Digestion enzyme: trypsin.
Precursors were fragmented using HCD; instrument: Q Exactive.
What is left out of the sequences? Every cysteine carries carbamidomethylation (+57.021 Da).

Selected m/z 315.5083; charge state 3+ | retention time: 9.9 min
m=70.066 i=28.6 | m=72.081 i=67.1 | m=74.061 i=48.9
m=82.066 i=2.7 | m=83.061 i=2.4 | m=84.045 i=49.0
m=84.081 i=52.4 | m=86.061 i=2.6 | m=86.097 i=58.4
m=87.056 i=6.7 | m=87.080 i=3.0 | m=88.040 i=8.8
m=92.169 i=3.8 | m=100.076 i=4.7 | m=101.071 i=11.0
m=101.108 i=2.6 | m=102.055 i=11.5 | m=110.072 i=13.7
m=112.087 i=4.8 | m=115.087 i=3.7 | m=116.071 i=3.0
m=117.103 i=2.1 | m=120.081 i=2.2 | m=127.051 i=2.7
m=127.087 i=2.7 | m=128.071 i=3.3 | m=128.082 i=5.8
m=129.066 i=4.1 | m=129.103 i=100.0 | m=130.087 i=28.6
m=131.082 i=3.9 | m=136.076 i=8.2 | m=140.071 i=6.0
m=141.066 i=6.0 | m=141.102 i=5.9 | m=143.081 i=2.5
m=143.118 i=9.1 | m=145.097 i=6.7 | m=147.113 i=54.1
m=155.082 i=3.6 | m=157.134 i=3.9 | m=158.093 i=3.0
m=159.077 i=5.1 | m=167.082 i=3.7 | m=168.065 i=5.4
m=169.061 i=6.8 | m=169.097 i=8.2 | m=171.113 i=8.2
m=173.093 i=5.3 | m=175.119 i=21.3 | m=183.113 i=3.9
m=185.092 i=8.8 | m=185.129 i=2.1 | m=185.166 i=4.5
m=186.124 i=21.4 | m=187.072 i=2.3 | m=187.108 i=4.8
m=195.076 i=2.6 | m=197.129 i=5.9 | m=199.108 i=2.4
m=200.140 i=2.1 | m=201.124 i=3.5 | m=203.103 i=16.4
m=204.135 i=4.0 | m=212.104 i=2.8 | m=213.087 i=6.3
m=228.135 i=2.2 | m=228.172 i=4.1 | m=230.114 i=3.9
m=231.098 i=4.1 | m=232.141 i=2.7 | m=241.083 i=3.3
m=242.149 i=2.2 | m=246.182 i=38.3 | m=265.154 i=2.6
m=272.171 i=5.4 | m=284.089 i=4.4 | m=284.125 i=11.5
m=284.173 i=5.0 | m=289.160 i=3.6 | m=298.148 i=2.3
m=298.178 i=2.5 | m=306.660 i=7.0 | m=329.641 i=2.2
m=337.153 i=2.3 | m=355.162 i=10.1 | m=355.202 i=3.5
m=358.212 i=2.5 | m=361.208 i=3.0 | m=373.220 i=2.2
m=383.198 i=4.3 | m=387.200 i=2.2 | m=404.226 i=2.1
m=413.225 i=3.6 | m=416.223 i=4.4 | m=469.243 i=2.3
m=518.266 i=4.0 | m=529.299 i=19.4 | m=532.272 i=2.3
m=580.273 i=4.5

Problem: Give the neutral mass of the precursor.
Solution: The m/z less the proton mass (1.00728), all multiplied by 3, is 943.503 Da.

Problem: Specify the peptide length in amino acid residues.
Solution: Peptide length = 9 residues.

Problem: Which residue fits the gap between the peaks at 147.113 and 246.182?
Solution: The spacing comes out at 99.069. That corresponds to valine (V), residue mass 99.068.

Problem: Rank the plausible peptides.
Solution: {"TEGKPADVK": "99%"}

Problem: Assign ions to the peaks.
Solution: 129.103 y1-18; 72.081 V immonium; 147.113 y1; 84.081 K-17 immonium; 84.045 E-18 immonium; 74.061 y1^2; 246.182 y2; 70.066 P immonium; 130.087 y1-17; 529.299 y5; 203.103 a2; 102.055 E immonium; 284.125 int PAD; 88.040 D immonium; 213.087 b2-18; 228.172 y2-18; 231.098 b2; 413.225 y8-18^2; 361.208 y3; 101.108 K immonium; 265.154 y5^2